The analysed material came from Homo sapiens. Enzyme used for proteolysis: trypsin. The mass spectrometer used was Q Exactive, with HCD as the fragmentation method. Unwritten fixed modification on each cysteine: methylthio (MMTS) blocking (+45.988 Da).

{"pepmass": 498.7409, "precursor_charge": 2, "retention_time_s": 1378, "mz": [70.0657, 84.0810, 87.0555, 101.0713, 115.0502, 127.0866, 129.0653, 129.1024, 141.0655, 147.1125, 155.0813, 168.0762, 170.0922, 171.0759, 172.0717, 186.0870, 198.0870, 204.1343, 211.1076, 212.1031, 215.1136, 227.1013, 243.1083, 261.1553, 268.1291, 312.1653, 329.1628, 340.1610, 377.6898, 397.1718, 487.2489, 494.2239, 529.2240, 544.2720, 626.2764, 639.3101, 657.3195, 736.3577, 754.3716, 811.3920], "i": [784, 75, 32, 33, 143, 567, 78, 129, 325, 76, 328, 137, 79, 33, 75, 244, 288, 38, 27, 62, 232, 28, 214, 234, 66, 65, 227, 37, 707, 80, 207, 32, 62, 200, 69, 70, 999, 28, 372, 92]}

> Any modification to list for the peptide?
Yes, list oxidation on P6.

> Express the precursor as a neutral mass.
From (m/z − 1.00728) × 2 we get 995.467 Da.

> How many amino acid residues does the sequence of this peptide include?
Length: 12 residues.

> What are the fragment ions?
y1 +K = 147.1125, y2 +G = 204.1343, y3 +G = 261.1553, y5 +PE = 487.2489, y6 +G = 544.2720, y7 +P(+15.99) = 657.3195, y7++ = 329.1628, y8 +P = 754.3716, y8++ = 377.6898, y9 +G = 811.3920, b2 +GG = 115.0502, b3 +A = 186.0870, b4 +G = 243.1083, b5 +P = 340.1610, y1-H2O = 129.1024, y7-H2O = 639.3101, y8-H2O = 736.3577, b3-H2O = 168.0762, a2 = 87.0555, a4 = 215.1136, a5 = 312.1653, int(GA-CO) = 101.0713, int(GP-CO) = 127.0866, int(GA) = 129.0653, int(GP) = 155.0813, int(P(+15.99)G) = 171.0759, int(PP(+15.99)) = 211.1076, int(PE) = 227.1013, int(GPP(+15.99)) = 268.1291, int(P(+15.99)GPE) = 397.1718, int(PP(+15.99)GPE) = 494.2239, imm. P = 70.0657, imm. K-NH3 = 84.0810

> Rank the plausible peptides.
GGAGPP(+15.99)GPEGGK 0.90

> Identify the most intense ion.
You are looking at y7 at m/z 657.3195, which corresponds to the last 7 residues (PGPEGGK), charge 1+.